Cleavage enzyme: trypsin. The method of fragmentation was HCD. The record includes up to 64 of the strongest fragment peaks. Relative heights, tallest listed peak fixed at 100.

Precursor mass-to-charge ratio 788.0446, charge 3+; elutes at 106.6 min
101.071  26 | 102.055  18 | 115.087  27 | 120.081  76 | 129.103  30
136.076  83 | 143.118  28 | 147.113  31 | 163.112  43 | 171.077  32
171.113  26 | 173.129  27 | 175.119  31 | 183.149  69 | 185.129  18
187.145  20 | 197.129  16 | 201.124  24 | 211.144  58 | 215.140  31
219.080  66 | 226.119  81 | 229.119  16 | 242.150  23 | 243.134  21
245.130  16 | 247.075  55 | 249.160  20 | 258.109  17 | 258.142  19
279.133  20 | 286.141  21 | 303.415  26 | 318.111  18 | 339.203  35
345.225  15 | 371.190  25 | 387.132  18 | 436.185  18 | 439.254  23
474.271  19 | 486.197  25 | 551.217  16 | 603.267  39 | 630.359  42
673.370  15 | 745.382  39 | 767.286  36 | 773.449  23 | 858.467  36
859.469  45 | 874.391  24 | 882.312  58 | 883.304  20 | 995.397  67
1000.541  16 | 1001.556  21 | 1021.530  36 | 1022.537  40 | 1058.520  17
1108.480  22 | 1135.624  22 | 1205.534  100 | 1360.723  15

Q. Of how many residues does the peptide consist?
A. It has 21 residues.

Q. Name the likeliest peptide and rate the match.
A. DMASVLQELAVPLLDSEDC[+57.0215]EK
Certainty: secure

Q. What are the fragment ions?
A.
- 101.071: imm(Q)
- 102.055: imm(E)
- 129.103: y1-H2O
- 147.113: y1
- 219.080: a2
- 247.075: b2
- 258.142: y2-H2O
- 318.111: b3
- 371.190: LQE internal
- 387.132: b4-H2O
- 436.185: y3
- 439.254: PLLD internal
- 486.197: b5-H2O
- 551.217: y4
- 603.267: y10++
- 767.286: y6
- 874.391: b8
- 882.312: y7
- 995.397: y8
- 1058.520: b10
- 1108.480: y9
- 1205.534: y10

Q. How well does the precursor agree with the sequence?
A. By calculation the m/z is 788.0433, which means an error of +1.7 ppm.

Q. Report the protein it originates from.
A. Serine protease 30 (Prss30, Q9QYZ9, Mus musculus), residues 173 to 193.